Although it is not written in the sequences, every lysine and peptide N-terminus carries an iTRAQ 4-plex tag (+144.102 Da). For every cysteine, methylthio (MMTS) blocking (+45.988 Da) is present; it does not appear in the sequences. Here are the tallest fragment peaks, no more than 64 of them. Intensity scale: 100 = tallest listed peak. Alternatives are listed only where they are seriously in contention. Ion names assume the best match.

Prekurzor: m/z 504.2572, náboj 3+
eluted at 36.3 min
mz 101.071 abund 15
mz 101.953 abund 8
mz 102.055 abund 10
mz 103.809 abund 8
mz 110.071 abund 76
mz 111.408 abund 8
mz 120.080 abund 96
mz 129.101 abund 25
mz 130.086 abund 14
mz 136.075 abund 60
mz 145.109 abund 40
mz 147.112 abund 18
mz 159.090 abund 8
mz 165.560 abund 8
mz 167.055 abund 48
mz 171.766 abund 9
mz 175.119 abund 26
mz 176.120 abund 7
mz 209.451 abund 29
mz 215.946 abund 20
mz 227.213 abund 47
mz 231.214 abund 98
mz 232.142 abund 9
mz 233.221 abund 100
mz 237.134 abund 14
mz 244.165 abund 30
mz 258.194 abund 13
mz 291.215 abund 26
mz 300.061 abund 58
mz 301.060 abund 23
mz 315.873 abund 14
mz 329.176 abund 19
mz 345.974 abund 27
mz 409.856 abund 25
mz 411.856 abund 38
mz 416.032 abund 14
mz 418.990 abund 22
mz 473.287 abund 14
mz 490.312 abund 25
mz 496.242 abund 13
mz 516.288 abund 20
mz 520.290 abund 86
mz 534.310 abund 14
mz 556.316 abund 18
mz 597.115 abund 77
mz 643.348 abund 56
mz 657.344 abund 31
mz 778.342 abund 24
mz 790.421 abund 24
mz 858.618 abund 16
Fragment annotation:
175.119 y1
473.287 y4
496.242 y8++
258.194 b1
520.290 b3
657.344 b4
329.176 b4++
556.316 y5-CH4SO
643.348 y6-CH4SO
790.421 y7-CH4SO
101.071 immonium Q
110.071 immonium H
120.080 immonium F
145.109 tag ion
Best candidate: LFDHFSM[+15.9949]VAQR
Posterior probability: 90%
Other contenders: none found
Theoretical neutral mass: 1509.7520 Da; Matched intensity: 35%; Backbone bonds with an ion: 5 of 10; Observed mass: 1509.750 Da; Order taken from the database: F2-D3, F5-M7, V8-Q10

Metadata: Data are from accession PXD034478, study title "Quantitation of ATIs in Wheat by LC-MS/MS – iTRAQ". The study's record names Triticum aestivum and Triticum turgidum subsp. durum. The sample: material: wholemeal flour (grain); extract: total extractable protein (50% 1-propanol, Tris-HCl, DTT), tryptic peptides; itraq mix: control cultivar (114, 116) and ATI-silenced line (115, 117). Digestion: trypsin. The mass spectrometer was Q Exactive HF.